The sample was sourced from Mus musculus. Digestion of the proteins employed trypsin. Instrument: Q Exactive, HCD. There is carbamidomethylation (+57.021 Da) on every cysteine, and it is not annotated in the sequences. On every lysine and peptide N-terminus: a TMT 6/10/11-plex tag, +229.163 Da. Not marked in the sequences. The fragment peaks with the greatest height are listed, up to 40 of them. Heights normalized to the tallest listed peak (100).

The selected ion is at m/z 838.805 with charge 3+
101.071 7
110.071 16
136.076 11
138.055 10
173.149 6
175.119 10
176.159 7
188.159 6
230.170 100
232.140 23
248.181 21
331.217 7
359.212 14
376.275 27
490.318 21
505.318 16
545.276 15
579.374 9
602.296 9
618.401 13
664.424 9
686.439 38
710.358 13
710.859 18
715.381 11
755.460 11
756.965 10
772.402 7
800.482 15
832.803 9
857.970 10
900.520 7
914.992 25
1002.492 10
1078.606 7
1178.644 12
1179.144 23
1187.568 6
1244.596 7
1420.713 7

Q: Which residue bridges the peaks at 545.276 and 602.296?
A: Peak-to-peak difference 57.020; matches glycine (G), residue mass 57.021.

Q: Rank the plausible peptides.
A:
1. EGEGLGTEGQGIKNPVNK (99%)

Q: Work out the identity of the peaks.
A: 101.071 (imm(Q)) | 230.170 (cleaved tag) | 331.217 (a(1)+) | 359.212 (b(1)+) | 376.275 (y(1)+) | 490.318 (y(2)+) | 545.276 (b(3)+) | 579.374 (y(6)++) | 602.296 (b(4)+) | 664.424 (y(8)++) | 686.439 (y(4)+) | 715.381 (b(5)+) | 756.965 (y(10)++) | 772.402 (b(6)+) | 800.482 (y(5)+) | 832.803 (prec-H2O+++) | 857.970 (b(13)++) | 900.520 (y(13)++) | 914.992 (b(14)++) | 1002.492 (b(8)+) | 1078.606 (y(17)++) | 1187.568 (b(10)+) | 1244.596 (b(11)+)

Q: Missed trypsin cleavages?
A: Missed sites: 1, after K13.

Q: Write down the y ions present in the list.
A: y1, y2, y4, y5, y6, y8, y10, y13 and y17.

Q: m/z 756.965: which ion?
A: Ion y(10)++ is the peak at m/z 756.965: the last 10 residues (GQGIKNPVNK), charge 2+.